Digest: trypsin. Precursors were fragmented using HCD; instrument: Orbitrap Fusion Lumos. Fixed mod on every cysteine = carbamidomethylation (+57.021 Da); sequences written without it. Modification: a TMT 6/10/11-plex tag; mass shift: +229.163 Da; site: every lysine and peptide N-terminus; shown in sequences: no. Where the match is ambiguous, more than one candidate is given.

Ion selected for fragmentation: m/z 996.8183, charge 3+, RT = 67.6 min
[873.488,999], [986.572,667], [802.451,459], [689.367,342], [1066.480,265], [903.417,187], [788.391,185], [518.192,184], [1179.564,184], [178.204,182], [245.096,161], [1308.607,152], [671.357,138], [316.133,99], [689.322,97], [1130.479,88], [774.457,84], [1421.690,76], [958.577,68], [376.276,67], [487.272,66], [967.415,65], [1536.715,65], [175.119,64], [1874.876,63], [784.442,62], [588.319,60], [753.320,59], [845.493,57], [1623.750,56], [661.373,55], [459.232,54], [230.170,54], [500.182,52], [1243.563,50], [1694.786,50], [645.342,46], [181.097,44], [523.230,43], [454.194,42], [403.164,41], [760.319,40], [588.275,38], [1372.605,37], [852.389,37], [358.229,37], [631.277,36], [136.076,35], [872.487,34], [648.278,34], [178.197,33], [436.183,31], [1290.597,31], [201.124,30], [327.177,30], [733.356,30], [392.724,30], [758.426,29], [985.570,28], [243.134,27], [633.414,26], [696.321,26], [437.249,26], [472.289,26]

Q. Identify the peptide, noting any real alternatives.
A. GAETTLALPM[+15.9949]ASDLELYDVTENSM[+15.9949]R
ID confidence: 99%

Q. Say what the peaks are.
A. 873.488 is b_7; 986.572 is b_8; 802.451 is b_6; 689.367 is b_5; 1066.480 is y_9-CH4SO; 903.417 is y_8-CH4SO; 788.391 is y_7-CH4SO; 518.192 is PM[+15.9949]ASD internal; 1179.564 is y_10-CH4SO; 245.096 is PM[+15.9949] internal; 1308.607 is y_11-CH4SO; 671.357 is b_5-H2O; 316.133 is PM[+15.9949]A internal; 689.322 is y_6-CH4SO; 1130.479 is y_9; 774.457 is a_6; 1421.690 is y_12-CH4SO; 958.577 is a_8; 487.272 is b_3; 967.415 is y_8; 1536.715 is y_13-CH4SO; 175.119 is y_1; 784.442 is b_6-H2O; 588.319 is b_4; 753.320 is y_6; 845.493 is a_7; 1623.750 is y_14-CH4SO; 661.373 is a_5; 459.232 is y_4-CH4SO; 230.170 is whole tag; 1243.563 is y_10; 1694.786 is y_15-CH4SO; 523.230 is y_4; 403.164 is PM[+15.9949]AS internal; 588.275 is y_5-CH4SO; 1372.605 is y_11; 852.389 is y_7; 358.229 is b_2; 631.277 is PM[+15.9949]ASDL internal; 136.076 is imm. Y; 201.124 is VT internal; 243.134 is LE internal

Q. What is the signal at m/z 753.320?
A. Ion y_6 is the peak at m/z 753.320: the last 6 residues (TENSMR), charge 1+.

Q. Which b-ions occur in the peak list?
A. b2, b3, b4, b5, b6, b7 and b8.

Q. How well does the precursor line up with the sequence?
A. Calculation gives m/z 996.8175, hence an error of +0.8 ppm.

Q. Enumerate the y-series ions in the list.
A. y1, y4, y6, y7, y8, y9, y10 and y11.